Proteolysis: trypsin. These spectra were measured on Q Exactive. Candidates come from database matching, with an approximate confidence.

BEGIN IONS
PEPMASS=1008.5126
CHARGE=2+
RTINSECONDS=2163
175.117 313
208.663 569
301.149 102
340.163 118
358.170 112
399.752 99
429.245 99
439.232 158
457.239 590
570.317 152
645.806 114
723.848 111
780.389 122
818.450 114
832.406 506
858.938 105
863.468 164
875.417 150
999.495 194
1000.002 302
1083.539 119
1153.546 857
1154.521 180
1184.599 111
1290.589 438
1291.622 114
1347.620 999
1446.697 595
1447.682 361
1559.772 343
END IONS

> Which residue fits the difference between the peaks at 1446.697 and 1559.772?
Taking the difference yields 113.075, in agreement with leucine or isoleucine (L/I), residue mass 113.084.

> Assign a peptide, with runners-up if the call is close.
TGAAGVIVGHGYTPGVTSTDR
Confidence: very high

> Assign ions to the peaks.
175.117 y1, 301.149 b4, 340.163 b5-H2O, 358.170 b5, 429.245 a6, 439.232 b6-H2O, 457.239 b6, 570.317 b7, 645.806 y12^2, 723.848 y14^2, 780.389 y15^2, 832.406 y8, 863.468 b10, 999.495 p-H2O^2, 1000.002 p-NH3^2, 1083.539 b12, 1153.546 y11, 1184.599 b13, 1290.589 y12, 1347.620 y13, 1446.697 y14, 1559.772 y15